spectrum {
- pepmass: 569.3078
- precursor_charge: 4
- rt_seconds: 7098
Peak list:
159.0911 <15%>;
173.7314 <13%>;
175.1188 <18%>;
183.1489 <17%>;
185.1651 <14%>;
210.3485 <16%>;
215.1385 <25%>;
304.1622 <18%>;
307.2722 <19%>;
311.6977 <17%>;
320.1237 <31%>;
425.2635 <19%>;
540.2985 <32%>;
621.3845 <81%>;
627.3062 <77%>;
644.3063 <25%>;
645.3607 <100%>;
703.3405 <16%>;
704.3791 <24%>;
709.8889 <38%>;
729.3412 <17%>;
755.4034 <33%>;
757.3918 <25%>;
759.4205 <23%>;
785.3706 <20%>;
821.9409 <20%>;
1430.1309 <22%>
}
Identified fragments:
- y1, 175.1188
- y2, 304.1622
- y5, 627.3062
- y6, 755.4034
- y10++, 540.2985
- y12++, 645.3607
- y13++, 709.8889
- y14++, 759.4205
- b6, 644.3063
- b7, 757.3918
Candidates, best first: {"MGLVDQLVEPLGPGLKPPEER": 0.90}
Mods: none; Formula: C101H168N26O31S; Precursor mass error: -3.0 ppm; Intensity explained: 50%; Protein's organism: Homo sapiens; Neutral mass: 2273.202 Da

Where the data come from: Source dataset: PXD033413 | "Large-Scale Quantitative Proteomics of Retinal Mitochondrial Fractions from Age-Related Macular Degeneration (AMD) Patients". Biological source: Homo sapiens. The digest was prepared with trypsin. Data acquired on Orbitrap Fusion Lumos.